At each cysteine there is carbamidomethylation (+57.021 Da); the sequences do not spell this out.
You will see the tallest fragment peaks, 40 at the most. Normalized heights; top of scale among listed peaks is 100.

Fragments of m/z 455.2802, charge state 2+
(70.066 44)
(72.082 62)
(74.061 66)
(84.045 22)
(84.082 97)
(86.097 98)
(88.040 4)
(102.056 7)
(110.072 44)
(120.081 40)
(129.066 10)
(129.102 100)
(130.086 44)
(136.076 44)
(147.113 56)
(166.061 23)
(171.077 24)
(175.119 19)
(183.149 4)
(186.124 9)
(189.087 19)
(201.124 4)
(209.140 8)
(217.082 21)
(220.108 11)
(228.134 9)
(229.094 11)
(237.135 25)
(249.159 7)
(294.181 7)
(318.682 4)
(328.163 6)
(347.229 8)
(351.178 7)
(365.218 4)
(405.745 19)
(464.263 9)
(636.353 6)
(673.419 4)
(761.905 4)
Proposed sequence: VHNLVTVK (99%)
Modified residues: none | Theoretical neutral mass: 908.5444 Da | Explained intensity: 64% | Bonds covered: 6 of 7 | Measured neutral mass: 908.546 Da | Order not fixed by the main ion series: T6-V7
What each peak is: 72.08 immonium V; 74.06 immonium T; 84.08 immonium K-NH3; 86.10 immonium L/I; 110.07 immonium H; 129.10 y1-H2O; 130.09 y1-NH3; 147.11 y1; 209.14 a2; 237.14 b2; 347.23 y3; 351.18 b3; 405.75 y7++; 464.26 b4; 673.42 y6

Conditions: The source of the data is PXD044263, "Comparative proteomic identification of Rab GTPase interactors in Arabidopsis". Sample from Arabidopsis thaliana. Conditions of this sample: strain: Col-0; material: roots; treatment: naphthyl acetic acid; dose: 5 µM; time: 3 days after treatment (17 days growth); medium: 0.3x Murashige and Skoog, 1% sucrose, liquid; extract: anti-GFP co-immunoprecipitation of crosslinked microsomes. The peptides come from proteins digested with trypsin. The instrument used was Q Exactive.